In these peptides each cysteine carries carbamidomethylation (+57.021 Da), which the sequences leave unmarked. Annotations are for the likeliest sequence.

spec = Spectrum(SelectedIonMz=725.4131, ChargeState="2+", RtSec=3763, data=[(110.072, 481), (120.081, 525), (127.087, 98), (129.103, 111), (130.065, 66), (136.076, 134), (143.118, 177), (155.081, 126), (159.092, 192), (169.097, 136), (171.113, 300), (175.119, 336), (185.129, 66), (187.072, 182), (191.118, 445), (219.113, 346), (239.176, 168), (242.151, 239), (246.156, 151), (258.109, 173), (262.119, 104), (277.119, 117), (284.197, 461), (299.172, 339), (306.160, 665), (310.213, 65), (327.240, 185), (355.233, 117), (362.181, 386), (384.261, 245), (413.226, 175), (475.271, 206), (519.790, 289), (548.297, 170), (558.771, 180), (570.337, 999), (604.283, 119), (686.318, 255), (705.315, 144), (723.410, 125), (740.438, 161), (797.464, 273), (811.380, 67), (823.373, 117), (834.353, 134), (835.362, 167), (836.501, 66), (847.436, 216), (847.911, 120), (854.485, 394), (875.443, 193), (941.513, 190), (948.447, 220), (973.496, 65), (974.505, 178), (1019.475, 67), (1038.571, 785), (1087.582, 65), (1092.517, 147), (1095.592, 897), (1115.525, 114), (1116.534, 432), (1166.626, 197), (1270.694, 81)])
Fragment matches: 175.119 -> y1+, 246.156 -> y2+, 570.337 -> y5+, 740.438 -> y7+, 797.464 -> y8+, 854.485 -> y9+, 941.513 -> y10+, 1038.571 -> y11+, 519.790 -> y11++, 1095.592 -> y12+, 548.297 -> y12++, 1166.626 -> y13+, 171.113 -> b2+, 284.197 -> b3+, 355.233 -> b4+, 723.410 -> y7-NH3+, 1087.582 -> b13-H2O+, 143.118 -> a2+, 327.240 -> a4+, 127.087 -> int(GP-CO), 155.081 -> int(GP), 185.129 -> int(LA), 242.151 -> int(GLA), 299.172 -> int(QVA)
Proposed peptide: IGLAGPSGGGIPQVAR
Assignment confidence: confident, 99%
Modifications: none; Chemical formula: C63H108N20O19; Intensity explained: 47%; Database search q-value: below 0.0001; Taxon: Paracoccus denitrificans; Measured neutral mass: 1448.812 Da

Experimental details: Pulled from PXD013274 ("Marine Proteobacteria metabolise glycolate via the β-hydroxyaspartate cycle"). Taxonomy: Paracoccus denitrificans PD1222. The study asks how marine Proteobacteria assimilate glyoxylate derived from glycolate, and proposes the β-hydroxyaspartate cycle. The proteome of Paracoccus denitrificans grown on glycolate was compared with growth on succinate, with four replicate cultures per carbon source. Experimental condition: strain: PD1222; material: cells; time: mid-exponential phase; extract: SDS lysate, tryptic peptides (SP3). Digested with trypsin. Measured on Q Exactive.